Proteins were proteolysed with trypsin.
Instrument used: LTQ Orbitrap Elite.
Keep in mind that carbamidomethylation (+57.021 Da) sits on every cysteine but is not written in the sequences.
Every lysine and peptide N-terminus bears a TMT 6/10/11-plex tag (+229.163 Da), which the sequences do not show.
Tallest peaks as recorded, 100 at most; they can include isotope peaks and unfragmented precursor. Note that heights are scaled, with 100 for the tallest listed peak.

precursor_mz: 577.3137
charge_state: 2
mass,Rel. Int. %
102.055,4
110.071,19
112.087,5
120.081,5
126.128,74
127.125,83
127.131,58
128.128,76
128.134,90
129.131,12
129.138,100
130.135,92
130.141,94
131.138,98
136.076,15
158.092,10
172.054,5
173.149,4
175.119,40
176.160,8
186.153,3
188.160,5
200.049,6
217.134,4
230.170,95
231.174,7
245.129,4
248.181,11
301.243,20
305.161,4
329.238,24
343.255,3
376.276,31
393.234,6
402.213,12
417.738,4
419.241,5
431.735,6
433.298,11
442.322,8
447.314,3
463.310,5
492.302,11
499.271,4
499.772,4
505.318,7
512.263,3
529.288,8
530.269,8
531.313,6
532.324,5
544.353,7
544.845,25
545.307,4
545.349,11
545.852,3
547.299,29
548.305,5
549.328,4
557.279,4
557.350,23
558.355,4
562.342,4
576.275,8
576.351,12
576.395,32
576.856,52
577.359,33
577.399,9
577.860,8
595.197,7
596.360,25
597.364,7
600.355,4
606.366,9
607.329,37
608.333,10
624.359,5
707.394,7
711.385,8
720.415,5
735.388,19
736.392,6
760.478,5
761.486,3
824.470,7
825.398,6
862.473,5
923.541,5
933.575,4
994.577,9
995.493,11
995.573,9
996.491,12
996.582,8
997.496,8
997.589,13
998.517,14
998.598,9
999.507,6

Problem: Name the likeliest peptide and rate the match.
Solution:
1. VYDQPFR 0.98

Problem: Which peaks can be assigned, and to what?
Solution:
112.087 → immonium R-NH3
120.081 → immonium F
126.128 → reporter
127.125 → reporter
127.131 → reporter
128.128 → reporter
128.134 → reporter
129.131 → reporter
129.138 → reporter
130.135 → reporter
130.141 → reporter
131.138 → reporter
136.076 → immonium Y
158.092 → y1-NH3+
175.119 → y1+
230.170 → tag ion
231.174 → tag ion 13C
301.243 → a1+
305.161 → y2-NH3+
329.238 → b1+
402.213 → y3-NH3+
419.241 → y3+
492.302 → b2+
529.288 → y4-H2O+
530.269 → y4-NH3+
547.299 → y4+
548.305 → y4+ 13C
607.329 → b3+
608.333 → b3+ 13C
707.394 → a4+
735.388 → b4+
736.392 → b4+ 13C

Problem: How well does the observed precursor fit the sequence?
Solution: Error -0.2 ppm vs. calculated m/z 577.3138.